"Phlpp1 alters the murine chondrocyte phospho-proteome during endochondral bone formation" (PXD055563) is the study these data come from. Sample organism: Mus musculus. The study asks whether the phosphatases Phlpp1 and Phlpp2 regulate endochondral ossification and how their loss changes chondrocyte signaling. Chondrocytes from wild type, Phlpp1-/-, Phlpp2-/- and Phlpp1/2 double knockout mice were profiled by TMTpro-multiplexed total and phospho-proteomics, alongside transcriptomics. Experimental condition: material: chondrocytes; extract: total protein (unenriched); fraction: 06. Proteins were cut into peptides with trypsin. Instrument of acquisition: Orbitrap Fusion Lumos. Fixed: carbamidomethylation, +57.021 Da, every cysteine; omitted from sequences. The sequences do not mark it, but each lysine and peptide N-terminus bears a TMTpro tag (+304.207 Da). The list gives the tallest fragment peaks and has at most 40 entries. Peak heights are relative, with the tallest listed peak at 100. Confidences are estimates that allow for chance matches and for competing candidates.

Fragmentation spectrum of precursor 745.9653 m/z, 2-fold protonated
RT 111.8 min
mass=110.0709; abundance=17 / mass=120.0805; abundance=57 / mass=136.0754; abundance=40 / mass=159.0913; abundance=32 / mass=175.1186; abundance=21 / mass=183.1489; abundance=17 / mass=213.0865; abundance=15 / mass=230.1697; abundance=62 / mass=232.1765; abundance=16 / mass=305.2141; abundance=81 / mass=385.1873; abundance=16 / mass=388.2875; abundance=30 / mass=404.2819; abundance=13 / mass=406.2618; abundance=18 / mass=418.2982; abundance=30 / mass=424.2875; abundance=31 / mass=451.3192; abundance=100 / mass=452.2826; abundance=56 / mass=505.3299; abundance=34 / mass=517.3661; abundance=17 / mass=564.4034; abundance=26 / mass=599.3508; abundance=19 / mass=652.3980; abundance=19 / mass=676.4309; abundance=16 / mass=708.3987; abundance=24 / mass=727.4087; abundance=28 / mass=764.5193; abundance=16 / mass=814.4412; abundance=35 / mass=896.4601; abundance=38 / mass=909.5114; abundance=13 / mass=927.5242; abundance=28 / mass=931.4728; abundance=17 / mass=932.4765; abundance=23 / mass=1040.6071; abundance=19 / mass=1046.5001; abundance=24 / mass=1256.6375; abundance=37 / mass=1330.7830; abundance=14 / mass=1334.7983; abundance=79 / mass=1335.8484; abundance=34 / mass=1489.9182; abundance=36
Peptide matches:
1) FFQSLLK | 99%
Mass error: +0.4 ppm; Backbone bonds with an ion: 6 of 6; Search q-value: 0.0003; Order not shown by the fragments: none
Peak annotations: 120.0805 -> immonium F; 305.2141 -> cleaved tag; 424.2875 -> a(1); 451.3192 -> y(1); 452.2826 -> b(1); 564.4034 -> y(2); 599.3508 -> b(2); 727.4087 -> b(3); 764.5193 -> y(4); 814.4412 -> b(4); 909.5114 -> b(5)-H2O; 927.5242 -> b(5); 1040.6071 -> b(6)